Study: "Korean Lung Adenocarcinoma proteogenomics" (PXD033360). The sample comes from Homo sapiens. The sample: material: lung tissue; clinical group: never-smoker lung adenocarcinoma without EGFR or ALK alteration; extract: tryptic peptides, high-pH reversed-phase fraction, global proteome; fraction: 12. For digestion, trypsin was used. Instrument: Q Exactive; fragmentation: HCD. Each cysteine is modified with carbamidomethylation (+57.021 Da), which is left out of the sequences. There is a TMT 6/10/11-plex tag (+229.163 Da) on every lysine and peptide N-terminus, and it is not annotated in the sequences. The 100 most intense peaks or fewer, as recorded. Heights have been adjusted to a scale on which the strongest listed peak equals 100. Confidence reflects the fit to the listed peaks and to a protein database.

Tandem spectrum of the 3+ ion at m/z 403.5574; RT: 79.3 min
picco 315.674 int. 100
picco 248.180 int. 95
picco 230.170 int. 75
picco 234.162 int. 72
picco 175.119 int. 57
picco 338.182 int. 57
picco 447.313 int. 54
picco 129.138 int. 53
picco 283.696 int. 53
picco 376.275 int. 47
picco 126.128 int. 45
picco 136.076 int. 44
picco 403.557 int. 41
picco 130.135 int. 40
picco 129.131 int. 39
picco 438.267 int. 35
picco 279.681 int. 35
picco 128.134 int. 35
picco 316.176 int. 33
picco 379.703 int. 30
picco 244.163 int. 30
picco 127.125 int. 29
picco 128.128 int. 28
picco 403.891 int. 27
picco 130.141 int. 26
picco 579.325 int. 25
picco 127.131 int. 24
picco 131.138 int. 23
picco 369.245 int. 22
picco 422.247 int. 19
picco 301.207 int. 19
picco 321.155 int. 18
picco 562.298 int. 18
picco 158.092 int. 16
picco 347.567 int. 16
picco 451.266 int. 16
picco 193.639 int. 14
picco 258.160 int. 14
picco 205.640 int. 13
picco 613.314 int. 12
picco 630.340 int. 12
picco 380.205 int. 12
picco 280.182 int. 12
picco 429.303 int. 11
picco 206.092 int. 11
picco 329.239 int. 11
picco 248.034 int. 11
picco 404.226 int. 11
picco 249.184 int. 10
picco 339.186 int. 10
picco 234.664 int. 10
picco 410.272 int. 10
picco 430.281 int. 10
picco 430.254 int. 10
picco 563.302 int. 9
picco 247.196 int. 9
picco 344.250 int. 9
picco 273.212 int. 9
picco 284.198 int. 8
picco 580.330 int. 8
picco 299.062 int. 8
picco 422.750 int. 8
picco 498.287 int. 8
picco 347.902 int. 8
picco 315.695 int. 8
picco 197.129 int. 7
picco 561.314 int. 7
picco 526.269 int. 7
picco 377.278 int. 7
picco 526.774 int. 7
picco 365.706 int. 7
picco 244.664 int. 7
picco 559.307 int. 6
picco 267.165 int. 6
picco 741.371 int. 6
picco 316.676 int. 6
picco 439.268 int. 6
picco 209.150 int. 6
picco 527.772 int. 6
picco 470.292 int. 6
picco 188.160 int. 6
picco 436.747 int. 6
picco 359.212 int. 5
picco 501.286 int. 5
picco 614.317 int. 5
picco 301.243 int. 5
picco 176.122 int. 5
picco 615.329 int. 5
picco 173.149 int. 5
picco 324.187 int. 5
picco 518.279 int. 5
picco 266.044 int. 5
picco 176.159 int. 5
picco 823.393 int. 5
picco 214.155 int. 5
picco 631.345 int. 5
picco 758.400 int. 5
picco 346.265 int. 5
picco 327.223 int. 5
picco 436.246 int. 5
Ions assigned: tag reporter 126.128; tag reporter 127.125; tag reporter 127.131; tag reporter 128.128; tag reporter 128.134; tag reporter 129.131; tag reporter 129.138; tag reporter 130.135; tag reporter 130.141; tag reporter 131.138; Y immonium 136.076; y1-NH3 158.092; y1 175.119; y1 M+1 176.122; b1(2+) 193.639; tag ion 230.170; b2(2+) 258.160; b3(2+) 315.674; b3(2+) M+1 316.176; b3(2+) M+2 316.676; y2-NH3 321.155; y2 338.182; y2 M+1 339.186; b4(2+) 379.703; b4(2+) M+1 380.205; p(3+) 403.557; p(3+) M+1 403.891; p(3+) M+2 404.226; b5(2+) 436.246; y3 451.266; b2-NH3 498.287; y4-H2O 561.314; y4-NH3 562.298; y4-NH3 M+1 563.302; y4 579.325; y4 M+1 580.330; b3-NH3 613.314; b3-NH3 M+1 614.317; b3 630.340; b3 M+1 631.345; b4-NH3 741.371; b4 758.400; y6 823.393
What it could be:
1) REDQIYR [99%]
Formula: C49[13C]4H86N15[15N]O16
Calculated monoisotopic mass: 1207.6512 Da
Mass error: -0.7 ppm
Bond coverage: 6 of 6
Protein match: Glucose-6-phosphate 1-dehydrogenase (G6PD, P11413)
Position in protein: 192-198
Cleavage: one end was not made by the enzyme